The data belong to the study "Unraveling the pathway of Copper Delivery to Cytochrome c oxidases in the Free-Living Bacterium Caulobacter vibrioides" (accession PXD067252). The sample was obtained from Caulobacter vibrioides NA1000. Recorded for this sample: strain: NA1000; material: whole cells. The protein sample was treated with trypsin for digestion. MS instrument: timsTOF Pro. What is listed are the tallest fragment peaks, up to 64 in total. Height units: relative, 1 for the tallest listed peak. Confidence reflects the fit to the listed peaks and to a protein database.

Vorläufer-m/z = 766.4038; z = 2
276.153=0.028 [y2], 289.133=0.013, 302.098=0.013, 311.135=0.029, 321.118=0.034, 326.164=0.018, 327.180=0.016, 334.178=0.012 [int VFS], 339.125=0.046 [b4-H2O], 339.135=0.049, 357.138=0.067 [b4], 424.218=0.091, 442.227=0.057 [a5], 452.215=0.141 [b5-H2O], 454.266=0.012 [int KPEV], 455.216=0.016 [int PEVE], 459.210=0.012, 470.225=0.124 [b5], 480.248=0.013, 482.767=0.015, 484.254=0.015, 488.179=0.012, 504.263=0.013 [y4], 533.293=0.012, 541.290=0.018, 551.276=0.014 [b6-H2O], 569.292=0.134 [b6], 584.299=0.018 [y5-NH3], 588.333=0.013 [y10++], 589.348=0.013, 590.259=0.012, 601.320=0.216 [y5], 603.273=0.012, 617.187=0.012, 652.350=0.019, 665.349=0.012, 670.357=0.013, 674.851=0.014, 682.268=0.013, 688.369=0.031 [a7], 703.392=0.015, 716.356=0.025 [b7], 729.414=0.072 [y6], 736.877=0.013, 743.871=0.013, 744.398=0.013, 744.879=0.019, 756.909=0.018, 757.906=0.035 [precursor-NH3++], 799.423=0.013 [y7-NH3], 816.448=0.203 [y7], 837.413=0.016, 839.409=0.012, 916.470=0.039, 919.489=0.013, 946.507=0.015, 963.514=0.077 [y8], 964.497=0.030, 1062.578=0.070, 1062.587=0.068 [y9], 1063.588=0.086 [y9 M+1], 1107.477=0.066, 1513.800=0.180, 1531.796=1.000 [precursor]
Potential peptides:
#1 [Glu->pyro-Glu]-EASSIVFSKPEVEK (0.70)
#2 other (0.30)